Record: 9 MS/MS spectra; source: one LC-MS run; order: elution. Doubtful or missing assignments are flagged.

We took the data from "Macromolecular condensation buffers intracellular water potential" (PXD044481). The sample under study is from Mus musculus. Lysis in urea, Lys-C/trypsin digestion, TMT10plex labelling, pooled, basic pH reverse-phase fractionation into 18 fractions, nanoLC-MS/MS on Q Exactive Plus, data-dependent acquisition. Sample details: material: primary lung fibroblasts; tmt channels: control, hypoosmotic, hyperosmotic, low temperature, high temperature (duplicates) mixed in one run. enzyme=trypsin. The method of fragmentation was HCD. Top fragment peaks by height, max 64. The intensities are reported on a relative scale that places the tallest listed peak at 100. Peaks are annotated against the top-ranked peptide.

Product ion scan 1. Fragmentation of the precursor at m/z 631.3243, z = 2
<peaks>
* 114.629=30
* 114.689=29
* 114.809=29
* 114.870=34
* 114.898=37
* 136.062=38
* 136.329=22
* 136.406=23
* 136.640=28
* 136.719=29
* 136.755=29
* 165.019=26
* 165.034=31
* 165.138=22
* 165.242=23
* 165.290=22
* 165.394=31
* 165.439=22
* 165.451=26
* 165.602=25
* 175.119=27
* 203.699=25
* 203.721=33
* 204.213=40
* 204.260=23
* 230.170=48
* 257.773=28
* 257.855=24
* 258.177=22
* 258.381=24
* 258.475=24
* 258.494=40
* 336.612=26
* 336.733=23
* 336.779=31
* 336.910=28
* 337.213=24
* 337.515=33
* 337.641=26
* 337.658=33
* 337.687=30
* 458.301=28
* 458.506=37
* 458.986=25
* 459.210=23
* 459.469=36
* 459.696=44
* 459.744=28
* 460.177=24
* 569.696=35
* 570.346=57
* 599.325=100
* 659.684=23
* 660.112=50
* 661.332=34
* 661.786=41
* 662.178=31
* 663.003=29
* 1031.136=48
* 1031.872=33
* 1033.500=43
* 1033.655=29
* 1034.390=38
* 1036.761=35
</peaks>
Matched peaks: no assignments
Top hit: none found
Measured neutral mass: 1260.634 Da

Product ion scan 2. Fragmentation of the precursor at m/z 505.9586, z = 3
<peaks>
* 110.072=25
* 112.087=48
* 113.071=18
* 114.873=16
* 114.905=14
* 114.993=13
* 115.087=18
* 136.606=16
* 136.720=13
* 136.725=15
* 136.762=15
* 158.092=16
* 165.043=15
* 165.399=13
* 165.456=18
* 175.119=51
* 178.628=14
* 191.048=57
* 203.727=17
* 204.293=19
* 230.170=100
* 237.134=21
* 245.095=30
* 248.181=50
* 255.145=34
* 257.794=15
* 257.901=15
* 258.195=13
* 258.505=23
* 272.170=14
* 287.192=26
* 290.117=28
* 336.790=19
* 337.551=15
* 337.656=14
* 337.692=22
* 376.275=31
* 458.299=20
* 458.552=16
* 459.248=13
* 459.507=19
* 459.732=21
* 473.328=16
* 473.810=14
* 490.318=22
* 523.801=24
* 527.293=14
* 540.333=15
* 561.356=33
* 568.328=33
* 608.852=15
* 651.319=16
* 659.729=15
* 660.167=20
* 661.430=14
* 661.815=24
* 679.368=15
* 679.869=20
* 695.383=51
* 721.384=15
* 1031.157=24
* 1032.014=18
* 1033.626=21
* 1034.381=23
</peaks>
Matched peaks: y1 +R (175.119) | y2 +P (272.170) | y5 +GPT (527.293) | y7 +PA (695.383) | b1 +[TMT6plex]-G (287.192) | b4 +PPS (568.328) | b9^2 (523.801) | y1-NH3 (158.092) | y2-NH3 (255.145) | a4 (540.333) | imm(R-NH3) (112.087) | intact tag (230.170)
Top hit: [TMT6plex]-GPPSPRPAGPTPR
Estimated probability: 0.85
Mods: a TMT 6/10/11-plex tag on the N-terminus
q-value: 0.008
Measured neutral mass: 1514.854 Da
Residues the ladder does not order: P2-S4, P5-R6, P7-A8, P10-T11

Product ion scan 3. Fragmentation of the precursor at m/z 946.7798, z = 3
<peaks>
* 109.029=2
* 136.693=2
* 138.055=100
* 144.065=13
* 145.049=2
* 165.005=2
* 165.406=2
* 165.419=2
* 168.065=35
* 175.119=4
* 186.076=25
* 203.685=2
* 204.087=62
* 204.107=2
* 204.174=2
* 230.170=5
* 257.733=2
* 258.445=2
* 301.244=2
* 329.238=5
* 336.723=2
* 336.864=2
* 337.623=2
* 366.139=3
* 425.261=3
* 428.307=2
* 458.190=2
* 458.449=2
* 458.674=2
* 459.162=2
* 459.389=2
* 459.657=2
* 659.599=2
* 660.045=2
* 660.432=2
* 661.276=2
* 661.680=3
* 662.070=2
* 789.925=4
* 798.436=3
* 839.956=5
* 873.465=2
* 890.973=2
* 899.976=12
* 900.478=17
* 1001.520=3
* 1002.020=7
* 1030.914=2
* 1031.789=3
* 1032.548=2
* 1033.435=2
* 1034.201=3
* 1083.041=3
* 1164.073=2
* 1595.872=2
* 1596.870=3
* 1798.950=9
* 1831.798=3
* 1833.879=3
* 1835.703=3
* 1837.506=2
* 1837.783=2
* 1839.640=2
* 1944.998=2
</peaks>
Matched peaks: no assignments
Top hit: none found
Measured neutral mass: 2837.318 Da

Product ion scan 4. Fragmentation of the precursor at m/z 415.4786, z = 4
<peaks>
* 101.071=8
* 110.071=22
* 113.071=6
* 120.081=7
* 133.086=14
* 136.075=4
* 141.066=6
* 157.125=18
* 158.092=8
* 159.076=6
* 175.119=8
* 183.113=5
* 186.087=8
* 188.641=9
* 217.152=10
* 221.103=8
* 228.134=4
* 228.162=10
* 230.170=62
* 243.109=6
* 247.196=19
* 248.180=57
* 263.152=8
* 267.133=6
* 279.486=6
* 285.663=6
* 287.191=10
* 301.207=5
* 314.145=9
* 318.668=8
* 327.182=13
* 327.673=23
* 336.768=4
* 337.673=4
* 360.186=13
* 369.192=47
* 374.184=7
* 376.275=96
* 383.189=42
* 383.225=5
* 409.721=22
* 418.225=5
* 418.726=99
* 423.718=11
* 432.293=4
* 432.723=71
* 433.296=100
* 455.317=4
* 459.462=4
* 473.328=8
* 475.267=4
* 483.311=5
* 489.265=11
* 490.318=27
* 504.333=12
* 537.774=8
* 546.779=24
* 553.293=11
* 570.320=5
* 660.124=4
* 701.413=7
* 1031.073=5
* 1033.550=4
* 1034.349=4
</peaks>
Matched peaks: no assignments
Top hit: not identified
Measured neutral mass: 1657.885 Da

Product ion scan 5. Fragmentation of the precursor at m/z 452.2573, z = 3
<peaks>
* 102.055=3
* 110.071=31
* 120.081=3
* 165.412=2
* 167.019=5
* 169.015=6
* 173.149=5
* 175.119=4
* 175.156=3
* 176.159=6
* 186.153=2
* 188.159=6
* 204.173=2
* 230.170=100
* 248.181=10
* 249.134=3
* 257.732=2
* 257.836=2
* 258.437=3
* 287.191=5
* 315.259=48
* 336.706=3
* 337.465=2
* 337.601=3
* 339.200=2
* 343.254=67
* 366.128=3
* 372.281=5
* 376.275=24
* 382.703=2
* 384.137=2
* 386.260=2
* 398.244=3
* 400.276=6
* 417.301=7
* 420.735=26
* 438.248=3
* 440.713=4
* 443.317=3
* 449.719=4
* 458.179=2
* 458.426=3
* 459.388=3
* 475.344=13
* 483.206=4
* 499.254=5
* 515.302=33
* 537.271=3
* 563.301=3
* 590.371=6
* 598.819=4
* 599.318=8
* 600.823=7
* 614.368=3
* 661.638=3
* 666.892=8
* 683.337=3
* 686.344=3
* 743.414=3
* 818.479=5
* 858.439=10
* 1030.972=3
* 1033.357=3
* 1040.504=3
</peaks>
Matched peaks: no assignments
Top hit: unknown
Measured neutral mass: 1353.750 Da

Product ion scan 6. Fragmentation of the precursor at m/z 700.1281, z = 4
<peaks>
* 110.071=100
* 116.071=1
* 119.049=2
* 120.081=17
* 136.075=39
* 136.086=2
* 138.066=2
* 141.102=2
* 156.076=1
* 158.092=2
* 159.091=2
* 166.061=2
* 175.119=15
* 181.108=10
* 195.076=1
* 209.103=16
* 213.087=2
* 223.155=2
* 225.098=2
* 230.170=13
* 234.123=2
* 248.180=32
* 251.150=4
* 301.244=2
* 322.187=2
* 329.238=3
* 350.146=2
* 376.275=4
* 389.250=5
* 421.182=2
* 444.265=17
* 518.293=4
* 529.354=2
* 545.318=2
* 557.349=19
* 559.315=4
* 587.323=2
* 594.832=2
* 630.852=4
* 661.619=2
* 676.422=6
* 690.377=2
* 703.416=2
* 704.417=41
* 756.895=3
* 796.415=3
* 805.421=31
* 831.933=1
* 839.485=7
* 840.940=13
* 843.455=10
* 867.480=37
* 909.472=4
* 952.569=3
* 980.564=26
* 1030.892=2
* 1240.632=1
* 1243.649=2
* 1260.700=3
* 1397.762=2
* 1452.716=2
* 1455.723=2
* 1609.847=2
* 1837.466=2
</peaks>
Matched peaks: no assignments
Top hit: no peptide assigned
Measured neutral mass: 2796.483 Da

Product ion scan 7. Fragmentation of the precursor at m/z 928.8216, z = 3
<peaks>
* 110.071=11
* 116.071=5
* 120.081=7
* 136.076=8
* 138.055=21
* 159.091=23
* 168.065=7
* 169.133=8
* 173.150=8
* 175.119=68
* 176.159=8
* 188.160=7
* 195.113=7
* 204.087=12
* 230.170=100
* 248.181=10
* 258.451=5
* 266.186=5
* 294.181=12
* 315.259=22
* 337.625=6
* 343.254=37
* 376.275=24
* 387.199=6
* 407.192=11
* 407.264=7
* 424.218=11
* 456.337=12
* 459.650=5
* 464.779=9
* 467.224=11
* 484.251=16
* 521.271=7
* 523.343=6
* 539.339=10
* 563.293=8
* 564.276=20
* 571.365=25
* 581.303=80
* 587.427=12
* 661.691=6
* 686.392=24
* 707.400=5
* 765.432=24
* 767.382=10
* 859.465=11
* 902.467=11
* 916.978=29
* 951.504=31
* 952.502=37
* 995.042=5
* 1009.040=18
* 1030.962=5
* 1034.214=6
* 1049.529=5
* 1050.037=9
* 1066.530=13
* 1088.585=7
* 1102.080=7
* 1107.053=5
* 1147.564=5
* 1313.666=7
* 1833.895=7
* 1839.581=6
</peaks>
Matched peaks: no assignments
Top hit: not identified
Measured neutral mass: 2783.443 Da

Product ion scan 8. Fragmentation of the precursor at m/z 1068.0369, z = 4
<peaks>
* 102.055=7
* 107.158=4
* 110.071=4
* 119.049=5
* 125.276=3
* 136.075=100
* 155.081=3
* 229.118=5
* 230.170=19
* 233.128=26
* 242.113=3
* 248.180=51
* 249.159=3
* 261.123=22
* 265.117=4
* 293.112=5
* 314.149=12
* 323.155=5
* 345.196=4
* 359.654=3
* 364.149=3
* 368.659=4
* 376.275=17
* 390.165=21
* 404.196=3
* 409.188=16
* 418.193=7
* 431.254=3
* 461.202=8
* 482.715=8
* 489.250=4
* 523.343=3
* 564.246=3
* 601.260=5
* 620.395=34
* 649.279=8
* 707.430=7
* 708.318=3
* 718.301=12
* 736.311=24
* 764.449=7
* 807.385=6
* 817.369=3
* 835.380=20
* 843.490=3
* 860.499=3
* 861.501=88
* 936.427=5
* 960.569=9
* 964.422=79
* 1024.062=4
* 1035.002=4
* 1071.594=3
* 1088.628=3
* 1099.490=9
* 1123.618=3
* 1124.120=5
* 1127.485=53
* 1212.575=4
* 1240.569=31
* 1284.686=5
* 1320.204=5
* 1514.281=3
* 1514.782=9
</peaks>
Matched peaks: no assignments
Top hit: no reliable match
Measured neutral mass: 4268.118 Da

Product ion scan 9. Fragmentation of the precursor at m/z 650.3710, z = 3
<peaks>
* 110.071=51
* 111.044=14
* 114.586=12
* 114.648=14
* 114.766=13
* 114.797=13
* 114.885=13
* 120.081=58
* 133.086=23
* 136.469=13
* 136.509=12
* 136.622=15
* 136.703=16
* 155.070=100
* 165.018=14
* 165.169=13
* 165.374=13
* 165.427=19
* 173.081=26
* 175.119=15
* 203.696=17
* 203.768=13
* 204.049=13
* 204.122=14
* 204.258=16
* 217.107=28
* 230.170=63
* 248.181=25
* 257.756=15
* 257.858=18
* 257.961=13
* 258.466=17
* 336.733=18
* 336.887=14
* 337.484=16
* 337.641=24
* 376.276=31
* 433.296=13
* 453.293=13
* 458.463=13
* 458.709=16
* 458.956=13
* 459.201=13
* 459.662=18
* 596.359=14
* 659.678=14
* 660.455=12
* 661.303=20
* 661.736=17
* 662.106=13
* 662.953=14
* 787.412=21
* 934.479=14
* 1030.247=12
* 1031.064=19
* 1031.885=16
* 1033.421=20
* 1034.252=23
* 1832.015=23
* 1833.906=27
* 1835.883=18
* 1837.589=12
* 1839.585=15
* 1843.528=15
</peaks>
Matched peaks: no assignments
Top hit: no reliable match
Measured neutral mass: 1948.091 Da